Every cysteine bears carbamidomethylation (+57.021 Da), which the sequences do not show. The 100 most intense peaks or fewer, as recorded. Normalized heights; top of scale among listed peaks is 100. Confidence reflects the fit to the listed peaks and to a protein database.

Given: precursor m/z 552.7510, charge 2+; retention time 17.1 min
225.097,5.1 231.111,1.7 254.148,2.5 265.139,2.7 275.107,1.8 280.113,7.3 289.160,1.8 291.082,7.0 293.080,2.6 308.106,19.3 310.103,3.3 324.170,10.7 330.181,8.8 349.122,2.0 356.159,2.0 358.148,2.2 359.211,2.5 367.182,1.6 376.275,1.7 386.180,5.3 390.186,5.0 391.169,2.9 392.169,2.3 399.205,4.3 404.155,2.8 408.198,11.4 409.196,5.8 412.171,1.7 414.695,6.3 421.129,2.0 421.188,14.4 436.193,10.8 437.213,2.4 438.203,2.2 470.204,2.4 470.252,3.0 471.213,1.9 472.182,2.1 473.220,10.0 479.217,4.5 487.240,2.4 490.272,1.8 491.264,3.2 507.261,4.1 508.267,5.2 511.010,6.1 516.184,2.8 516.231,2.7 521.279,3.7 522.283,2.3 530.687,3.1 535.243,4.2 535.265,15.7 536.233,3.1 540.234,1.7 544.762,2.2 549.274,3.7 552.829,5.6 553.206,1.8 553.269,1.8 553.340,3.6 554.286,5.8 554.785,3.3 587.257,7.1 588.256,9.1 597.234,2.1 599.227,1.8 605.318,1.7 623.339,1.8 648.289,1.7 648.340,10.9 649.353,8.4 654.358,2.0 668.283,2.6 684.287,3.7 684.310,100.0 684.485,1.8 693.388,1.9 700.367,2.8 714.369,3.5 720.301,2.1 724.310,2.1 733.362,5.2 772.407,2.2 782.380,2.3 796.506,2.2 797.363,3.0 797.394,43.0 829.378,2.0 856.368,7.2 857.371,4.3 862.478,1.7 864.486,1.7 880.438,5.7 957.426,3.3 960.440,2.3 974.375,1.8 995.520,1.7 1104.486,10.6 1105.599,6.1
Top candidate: FCLPNSHVM
Assignment confidence: 0.99
Chemical formula: C48H73N13O13S2
Theoretical neutral mass: 1103.4892 Da
Share of listed intensity explained: 47%
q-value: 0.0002
Protein: ATP-dependent Clp protease proteolytic subunit (clpP, B2UQZ2)
Protein positions: 126-134
Taxon: Akkermansia muciniphila
Neutral mass: 1103.487 Da
Order taken from the database: V8-M9
Assigned peaks:
SH internal	225.097
a2	280.113
b2	308.106
y3	386.180
y7++	399.205
b3	421.188
PNSH internal	436.193
y8-H2O++	470.204
y4	473.220
y8++	479.217
y5	587.257
y6	684.310
y7	797.394
b7	856.368
b7 isotope	857.371
y8	957.426
precursor	1104.486

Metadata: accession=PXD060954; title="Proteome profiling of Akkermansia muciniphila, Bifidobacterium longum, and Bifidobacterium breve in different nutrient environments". Species: Akkermansia muciniphila ATCC BAA-835. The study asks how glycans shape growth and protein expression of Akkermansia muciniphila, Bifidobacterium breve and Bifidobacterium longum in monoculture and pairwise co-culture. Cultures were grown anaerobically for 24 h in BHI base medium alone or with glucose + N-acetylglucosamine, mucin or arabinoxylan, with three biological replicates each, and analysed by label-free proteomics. Cell pellets lysed in 8 M urea, reduced, FASP alkylation and trypsin digestion, C18 ZipTip desalting; nanoElute C18 (25 cm Aurora) separation on a timsTOF Pro in positive DDA-PASEF mode; spectral counting (NSAF) quantification. Recorded for this sample: strain: ATCC BAA-835; treatment: monoculture; medium: BHI base medium; material: cell pellet; time: 24 h. Protease used: trypsin. Instrument | timsTOF Pro.